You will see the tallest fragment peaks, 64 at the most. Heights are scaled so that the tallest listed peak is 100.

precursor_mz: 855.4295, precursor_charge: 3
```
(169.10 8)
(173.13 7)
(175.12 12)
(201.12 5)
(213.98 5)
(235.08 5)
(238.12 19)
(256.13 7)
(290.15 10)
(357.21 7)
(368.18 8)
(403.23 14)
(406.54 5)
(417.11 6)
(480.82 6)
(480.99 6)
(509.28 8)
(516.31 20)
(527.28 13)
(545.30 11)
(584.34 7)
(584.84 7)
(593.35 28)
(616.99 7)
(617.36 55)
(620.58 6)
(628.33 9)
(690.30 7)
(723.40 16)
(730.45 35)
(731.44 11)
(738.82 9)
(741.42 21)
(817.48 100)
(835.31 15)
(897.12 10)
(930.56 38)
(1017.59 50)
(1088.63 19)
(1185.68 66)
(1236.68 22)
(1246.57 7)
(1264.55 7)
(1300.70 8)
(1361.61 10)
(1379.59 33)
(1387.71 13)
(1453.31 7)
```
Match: TGVSTVTLGEC[+58.0055]ASDPASISLTLLDR
Est. probability: 99%
PTMs: carboxymethylation on C11
Formula: C107H182N28O42S
Calculated mass: 2563.2687 Da
Share of listed intensity explained: 76%
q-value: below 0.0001
Precursor neutral mass: 2563.267 Da
Residues the ladder does not order: T1-V6, T7-S13
Identified fragments: 169.10 is PA internal; 175.12 is y1; 238.12 is PAS-H2O internal; 256.13 is PAS internal; 290.15 is y2; 357.21 is y6-NH3²⁺; 403.23 is y3; 516.31 is y4; 527.28 is b6-H2O; 545.30 is b6; 584.34 is y11-H2O²⁺; 584.84 is y11-NH3²⁺; 593.35 is y11²⁺; 617.36 is y5; 628.33 is b7-H2O; 730.45 is y6; 741.42 is b8-H2O; 817.48 is y7; 930.56 is y8; 1017.59 is y9; 1088.63 is y10; 1185.68 is y11; 1246.57 is b13-H2O; 1300.70 is y12; 1361.61 is b14-H2O; 1379.59 is b14

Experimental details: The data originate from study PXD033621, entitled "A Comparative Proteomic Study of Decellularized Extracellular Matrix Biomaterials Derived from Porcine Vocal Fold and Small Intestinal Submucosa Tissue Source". Organism of origin: Sus scrofa. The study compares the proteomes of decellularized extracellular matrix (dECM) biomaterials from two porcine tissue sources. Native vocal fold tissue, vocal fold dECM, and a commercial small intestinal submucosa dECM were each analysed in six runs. Conditions of this sample: material: vocal fold; treatment: decellularized. Enzyme used for proteolysis: trypsin. Spectra were acquired on Orbitrap Fusion.